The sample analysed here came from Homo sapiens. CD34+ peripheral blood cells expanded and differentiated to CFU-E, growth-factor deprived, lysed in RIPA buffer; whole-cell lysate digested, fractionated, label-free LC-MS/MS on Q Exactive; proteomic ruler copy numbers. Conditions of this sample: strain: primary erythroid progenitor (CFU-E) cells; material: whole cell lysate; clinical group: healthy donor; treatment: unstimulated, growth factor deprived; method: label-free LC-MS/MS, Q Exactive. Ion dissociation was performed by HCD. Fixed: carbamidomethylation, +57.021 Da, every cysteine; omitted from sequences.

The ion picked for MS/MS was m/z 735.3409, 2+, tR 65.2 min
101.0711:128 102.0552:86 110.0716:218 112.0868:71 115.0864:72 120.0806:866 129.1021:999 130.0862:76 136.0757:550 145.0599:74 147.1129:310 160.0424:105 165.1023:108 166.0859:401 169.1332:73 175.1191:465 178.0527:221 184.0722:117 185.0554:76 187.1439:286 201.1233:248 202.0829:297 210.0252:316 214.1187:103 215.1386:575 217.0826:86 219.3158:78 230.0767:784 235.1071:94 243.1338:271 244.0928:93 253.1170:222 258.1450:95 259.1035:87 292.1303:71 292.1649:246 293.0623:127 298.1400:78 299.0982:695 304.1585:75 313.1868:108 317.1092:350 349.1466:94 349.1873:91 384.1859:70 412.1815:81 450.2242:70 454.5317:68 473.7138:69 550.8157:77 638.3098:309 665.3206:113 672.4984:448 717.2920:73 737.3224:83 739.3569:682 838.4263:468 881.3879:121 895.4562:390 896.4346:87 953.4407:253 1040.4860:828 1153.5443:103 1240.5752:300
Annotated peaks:
1040.4860 y10
230.0767 b2
299.0982 b3-H2O
739.3569 y7
838.4263 y8
175.1191 y1
317.1092 b3
638.3098 y6
202.0829 a2
412.1815 b4-H2O
112.0868 imm. R-NH3
Sequences that fit: {"NDSLSDVTSTTSSR": 0.99}
PTMs: none
Mass error: +2.1 ppm
Intensity explained: 33%
Bonds covered: 7 of 13
From protein: Zinc finger CCCH-type antiviral protein 1 (ZC3HAV1, Q7Z2W4)
Position in protein: 490-503
Measured neutral mass: 1468.667 Da